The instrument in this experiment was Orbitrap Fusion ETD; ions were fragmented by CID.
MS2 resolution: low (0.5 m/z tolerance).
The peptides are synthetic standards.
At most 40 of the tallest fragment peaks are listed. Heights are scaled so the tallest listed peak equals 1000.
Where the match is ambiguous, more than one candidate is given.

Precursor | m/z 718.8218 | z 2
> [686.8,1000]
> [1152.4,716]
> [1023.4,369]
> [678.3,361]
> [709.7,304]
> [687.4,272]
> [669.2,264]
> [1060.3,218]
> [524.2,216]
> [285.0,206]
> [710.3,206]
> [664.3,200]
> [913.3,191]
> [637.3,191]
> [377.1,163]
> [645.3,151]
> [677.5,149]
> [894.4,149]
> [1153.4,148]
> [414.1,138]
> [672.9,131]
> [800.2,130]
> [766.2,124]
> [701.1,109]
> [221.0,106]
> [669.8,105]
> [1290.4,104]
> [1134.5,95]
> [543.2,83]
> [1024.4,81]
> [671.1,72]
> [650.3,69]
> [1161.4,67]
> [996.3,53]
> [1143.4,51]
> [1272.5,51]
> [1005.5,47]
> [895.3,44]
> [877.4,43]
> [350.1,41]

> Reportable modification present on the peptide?
Yep: oxidation on M1.

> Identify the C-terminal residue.
Residue: lysine (K).

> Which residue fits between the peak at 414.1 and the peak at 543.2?
The two peaks differ by 129.1; this matches glutamate (E), residue mass 129.0.

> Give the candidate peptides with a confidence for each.
#1 M(ox)HEEQELFTEK, probability 0.99

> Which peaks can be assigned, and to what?
377.1,y3
524.2,y4
637.3,y5
766.2,y6
894.4,y7
1023.4,y8
1152.4,y9
645.3,y10 2+
285.0,b2
414.1,b3
543.2,b4
671.1,b5
800.2,b6
913.3,b7
1060.3,b8
1161.4,b9
1290.4,b10
877.4,y7-NH3
1005.5,y8-H2O
1134.5,y9-H2O
1143.4,b9-H2O
709.7,precursor-H2O 2+
1024.4,y8 isotope
1153.4,y9 isotope

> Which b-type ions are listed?
b2, b3, b4, b5, b6, b7, b8, b9 and b10.

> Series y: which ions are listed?
y3, y4, y5, y6, y7, y8, y9 and y10.

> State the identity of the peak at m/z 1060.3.
Peak at m/z 1060.3, assigned b8: the first 8 residues (MHEEQELF), charge 1+.